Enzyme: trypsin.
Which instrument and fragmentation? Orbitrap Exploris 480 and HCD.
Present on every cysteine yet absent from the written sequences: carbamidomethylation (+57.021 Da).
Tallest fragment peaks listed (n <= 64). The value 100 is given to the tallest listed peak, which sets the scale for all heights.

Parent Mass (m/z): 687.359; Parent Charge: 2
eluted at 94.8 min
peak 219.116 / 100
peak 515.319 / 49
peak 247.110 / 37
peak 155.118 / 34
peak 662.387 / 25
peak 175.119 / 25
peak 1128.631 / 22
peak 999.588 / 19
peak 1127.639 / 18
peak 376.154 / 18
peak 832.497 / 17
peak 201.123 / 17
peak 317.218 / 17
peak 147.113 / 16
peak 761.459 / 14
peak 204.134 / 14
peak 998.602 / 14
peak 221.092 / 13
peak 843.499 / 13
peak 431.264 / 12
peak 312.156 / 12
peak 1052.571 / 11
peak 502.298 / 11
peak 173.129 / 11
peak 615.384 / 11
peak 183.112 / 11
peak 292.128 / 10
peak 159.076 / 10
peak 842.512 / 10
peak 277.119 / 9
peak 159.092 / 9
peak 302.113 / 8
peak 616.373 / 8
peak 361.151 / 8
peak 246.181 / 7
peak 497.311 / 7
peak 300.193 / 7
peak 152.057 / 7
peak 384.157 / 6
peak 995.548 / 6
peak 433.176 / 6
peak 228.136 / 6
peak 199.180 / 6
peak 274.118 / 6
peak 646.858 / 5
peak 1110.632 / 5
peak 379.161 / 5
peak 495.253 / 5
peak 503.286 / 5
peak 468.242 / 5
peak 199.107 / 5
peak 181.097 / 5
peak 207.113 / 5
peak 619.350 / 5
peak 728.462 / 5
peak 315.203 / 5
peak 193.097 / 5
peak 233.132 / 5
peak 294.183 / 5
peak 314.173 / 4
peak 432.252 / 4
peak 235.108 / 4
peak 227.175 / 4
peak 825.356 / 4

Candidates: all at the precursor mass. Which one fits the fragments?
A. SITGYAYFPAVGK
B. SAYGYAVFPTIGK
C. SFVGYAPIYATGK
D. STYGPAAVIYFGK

The answer is B. Count the b and y ions that match: 3 for A, 11 for B, 3 for C and 2 for D.

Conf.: very high, 99%
Peak annotations:
y1+	147.113
b2+	159.076
y2+	204.134
AYG internal	292.128
y3-NH3+	300.193
y3+	317.218
b4-H2O+	361.151
b4+	379.161
YGY internal	384.157
y5-H2O+	497.311
y5+	515.319
y6+	662.387
y7+	761.459
y8+	832.497
y9+	995.548
y10+	1052.571
Likely interfering peptide: M(ox)VEGVNILANAVK/2 at m/z 687.38, with y2+ 246.181, b2+ 247.110, b3+ 376.154, y4+ 431.264, b4+ 433.176, y5+ 502.298, y6+ 615.384, y7+ 728.462, y8+ 842.512, y10+ 998.602, y11+ 1127.639